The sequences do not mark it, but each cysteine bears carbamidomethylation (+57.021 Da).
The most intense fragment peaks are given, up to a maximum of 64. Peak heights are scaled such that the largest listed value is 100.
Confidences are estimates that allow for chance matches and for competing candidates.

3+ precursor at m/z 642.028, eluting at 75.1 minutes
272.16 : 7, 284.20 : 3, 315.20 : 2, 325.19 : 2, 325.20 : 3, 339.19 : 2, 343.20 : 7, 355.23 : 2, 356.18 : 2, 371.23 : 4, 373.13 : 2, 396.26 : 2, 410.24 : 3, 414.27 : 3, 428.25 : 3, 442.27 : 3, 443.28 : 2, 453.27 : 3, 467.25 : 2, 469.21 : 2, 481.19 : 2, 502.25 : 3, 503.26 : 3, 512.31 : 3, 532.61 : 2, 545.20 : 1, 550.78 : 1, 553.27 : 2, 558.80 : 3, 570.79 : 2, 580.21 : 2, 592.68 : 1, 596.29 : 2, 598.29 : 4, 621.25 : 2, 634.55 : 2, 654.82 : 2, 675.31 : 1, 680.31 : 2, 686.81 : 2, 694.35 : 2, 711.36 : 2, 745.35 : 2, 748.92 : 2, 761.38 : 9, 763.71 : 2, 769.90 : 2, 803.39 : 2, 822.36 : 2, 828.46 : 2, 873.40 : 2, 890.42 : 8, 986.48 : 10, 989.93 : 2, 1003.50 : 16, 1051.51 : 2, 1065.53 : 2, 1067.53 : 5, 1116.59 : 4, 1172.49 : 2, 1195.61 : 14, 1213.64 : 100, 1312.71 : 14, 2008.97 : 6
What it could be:
- GIVSALAVPLLEEENNKK - highly likely
Mods: none | Formula: C85H146N22O28 | Share of listed intensity explained: 66% | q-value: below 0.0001 | Neutral mass: 1923.062 Da
Peak identities:
- internal SAL, 272.16
- internal LAV, 284.20
- internal SALA, 343.20
- internal ALAV, 355.23
- internal IVSA, 371.23
- internal EEN, 373.13
- b5-H2O, 410.24
- b5, 428.25
- y8^2, 502.25
- y9^2, 558.80
- internal PLLEEE, 711.36
- y13^2, 748.92
- y6, 761.38
- y7-NH3, 873.40
- y7, 890.42
- y8-NH3, 986.48
- y8, 1003.50
- y9, 1116.59
- y10, 1213.64
- y11, 1312.71

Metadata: Proteolysis: trypsin. Source instrument: timsTOF Pro.